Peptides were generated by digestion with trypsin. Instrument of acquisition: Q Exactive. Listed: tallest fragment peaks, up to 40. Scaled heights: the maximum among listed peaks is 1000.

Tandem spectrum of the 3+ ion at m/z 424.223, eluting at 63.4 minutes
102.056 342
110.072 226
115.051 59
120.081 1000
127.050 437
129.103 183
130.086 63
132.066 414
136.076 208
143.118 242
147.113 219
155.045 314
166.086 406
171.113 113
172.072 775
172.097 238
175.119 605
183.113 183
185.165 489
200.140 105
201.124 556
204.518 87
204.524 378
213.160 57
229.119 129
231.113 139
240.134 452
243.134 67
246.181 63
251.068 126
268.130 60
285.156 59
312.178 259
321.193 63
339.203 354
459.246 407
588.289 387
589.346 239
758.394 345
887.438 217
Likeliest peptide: GNLVEGLEFHR (confidence 99%)
Mods: none | Molecular formula: C56H87N17O17 | Matched intensity: 60% | Bonds covered: 8 of 10 | Neutral mass: 1269.647 Da | Order not fixed by the main ion series: G1-N2, G6-L7
Marked peaks: 175.119 = y1 | 312.178 = y2 | 459.246 = y3 | 588.289 = y4 | 758.394 = y6 | 887.438 = y7 | 172.072 = b2 | 285.156 = b3 | 155.045 = b2-NH3 | 268.130 = b3-NH3 | 143.118 = int. GL-CO | 171.113 = int. GL | 185.165 = int. LV-CO | 201.124 = int. VE-CO | 213.160 = int. LV | 229.119 = int. VE | 243.134 = int. LE | 102.056 = immonium E | 110.072 = immonium H | 120.081 = immonium F